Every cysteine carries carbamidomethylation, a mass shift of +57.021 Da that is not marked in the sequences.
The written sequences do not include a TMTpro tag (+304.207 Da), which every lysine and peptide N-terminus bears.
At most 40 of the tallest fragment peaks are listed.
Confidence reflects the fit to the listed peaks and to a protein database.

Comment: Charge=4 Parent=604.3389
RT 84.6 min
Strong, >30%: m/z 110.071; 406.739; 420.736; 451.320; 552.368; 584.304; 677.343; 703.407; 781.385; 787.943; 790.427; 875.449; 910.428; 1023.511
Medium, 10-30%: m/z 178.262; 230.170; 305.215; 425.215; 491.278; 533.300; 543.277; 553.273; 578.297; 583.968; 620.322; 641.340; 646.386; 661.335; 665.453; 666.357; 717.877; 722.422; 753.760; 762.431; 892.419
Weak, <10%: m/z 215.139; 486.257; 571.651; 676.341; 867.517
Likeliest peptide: no confident match
Measured neutral mass: 2413.326 Da

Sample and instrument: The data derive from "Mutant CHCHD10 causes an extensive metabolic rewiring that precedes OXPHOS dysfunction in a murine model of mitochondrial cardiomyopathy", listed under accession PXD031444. Material from Mus musculus was analysed. Sample details: material: heart. Cleavage enzyme: trypsin. These are HCD spectra acquired on Orbitrap Fusion Lumos.